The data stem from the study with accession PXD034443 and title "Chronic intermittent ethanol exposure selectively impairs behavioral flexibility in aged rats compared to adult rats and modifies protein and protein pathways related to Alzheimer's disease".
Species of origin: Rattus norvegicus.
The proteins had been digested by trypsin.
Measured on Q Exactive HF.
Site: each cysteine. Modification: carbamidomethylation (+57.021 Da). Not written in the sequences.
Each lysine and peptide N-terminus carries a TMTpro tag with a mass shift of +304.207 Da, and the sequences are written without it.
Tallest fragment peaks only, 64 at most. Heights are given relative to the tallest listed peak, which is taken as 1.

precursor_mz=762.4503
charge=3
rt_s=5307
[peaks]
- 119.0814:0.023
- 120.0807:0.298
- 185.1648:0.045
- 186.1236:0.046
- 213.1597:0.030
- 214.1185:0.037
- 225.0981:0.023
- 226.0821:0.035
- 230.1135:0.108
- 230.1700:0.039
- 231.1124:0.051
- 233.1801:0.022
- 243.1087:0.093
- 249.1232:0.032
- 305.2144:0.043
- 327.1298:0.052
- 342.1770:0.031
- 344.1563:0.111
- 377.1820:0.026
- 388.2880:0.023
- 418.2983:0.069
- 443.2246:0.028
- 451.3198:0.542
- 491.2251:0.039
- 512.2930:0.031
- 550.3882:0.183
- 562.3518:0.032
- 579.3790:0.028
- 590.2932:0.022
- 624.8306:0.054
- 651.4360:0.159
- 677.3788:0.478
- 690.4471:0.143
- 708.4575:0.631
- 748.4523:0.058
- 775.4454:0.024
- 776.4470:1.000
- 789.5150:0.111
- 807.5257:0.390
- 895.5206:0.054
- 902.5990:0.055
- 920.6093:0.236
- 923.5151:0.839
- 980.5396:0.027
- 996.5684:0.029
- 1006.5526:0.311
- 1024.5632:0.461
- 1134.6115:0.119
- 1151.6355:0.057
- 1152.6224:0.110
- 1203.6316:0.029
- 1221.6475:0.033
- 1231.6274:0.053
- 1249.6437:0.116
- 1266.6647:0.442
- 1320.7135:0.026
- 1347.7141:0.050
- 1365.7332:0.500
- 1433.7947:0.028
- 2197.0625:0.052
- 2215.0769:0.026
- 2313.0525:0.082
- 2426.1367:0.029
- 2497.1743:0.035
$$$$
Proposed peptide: LGSDVFTQNVIVGTVK
Certainty: very high
Also possible: nothing close
Chemical formula: C91[13C]14H175N21[15N]4O30; Monoisotopic mass: 2284.3288 Da; Intensity explained: 91%; Source protein: Calcium-independent phospholipase A2-gamma (Pnpla8, D3ZRC4); Position in protein: 503-518; Species: Rattus norvegicus
Fragment matches:
| m/z | ion |
|---|---|
| 120.0807 | F immonium |
| 185.1648 | internal VI-CO |
| 186.1236 | internal NV-CO |
| 213.1597 | internal VI |
| 214.1185 | internal NV |
| 230.1135 | internal TQ |
| 231.1124 | internal FT-H2O |
| 243.1087 | internal QN |
| 249.1232 | internal FT |
| 305.2144 | intact tag |
| 342.1770 | internal QNV |
| 344.1563 | internal TQN |
| 377.1820 | internal FTQ |
| 418.2983 | b1 |
| 443.2246 | internal TQNV |
| 451.3198 | y1 |
| 491.2251 | internal FTQN |
| 550.3882 | y2 |
| 562.3518 | b3 |
| 651.4360 | y3 |
| 677.3788 | b4 |
| 690.4471 | y4-H2O |
| 708.4575 | y4 |
| 748.4523 | a5 |
| 776.4470 | b5 |
| 789.5150 | y5-H2O |
| 807.5257 | y5 |
| 895.5206 | a6 |
| 902.5990 | y6-H2O |
| 920.6093 | y6 |
| 923.5151 | b6 |
| 996.5684 | a7 |
| 1006.5526 | b7-H2O |
| 1024.5632 | b7 |
| 1134.6115 | b8-H2O |
| 1152.6224 | b8 |
| 1249.6437 | b9-NH3 |
| 1266.6647 | b9 |
| 1347.7141 | b10-H2O |
| 1365.7332 | b10 |